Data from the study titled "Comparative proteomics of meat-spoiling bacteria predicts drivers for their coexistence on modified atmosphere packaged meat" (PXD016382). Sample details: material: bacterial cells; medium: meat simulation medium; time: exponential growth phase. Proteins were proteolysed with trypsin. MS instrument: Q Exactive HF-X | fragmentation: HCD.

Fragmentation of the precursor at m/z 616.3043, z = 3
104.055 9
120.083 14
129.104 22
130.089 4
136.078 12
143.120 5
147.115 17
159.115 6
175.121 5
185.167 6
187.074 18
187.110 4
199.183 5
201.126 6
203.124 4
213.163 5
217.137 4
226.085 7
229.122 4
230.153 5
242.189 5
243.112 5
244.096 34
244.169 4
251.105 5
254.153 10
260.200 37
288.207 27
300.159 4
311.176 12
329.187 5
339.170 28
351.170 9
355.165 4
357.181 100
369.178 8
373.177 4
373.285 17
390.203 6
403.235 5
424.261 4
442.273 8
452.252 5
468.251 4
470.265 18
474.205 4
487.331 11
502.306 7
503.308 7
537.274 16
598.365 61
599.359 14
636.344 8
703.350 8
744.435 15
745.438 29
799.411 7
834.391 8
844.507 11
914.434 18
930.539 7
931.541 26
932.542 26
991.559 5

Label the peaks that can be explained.
147.115 → y1 +K
390.203 → y3 +NE
537.274 → y4 +F
636.344 → y5 +V
799.411 → y6 +Y
914.434 → y7 +D
230.153 → b2 +TK
703.350 → b6
834.391 → b7 +M
129.104 → y1-H2O
130.089 → y1-NH3
373.177 → y3-NH3
104.055 → Imm-M
120.083 → Imm-F
136.078 → Imm-Y

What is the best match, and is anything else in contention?
  TKPDFNMVDYVFNEK	99%

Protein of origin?
Tyrosine decarboxylase (tdc, A0AAW8R8H0, Carnobacterium divergens), residues 498 to 512; the same sequence is also encoded elsewhere (other genes: 1).

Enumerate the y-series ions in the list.
y1, y3, y4, y5, y6 and y7.

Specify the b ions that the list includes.
b2, b6 and b7.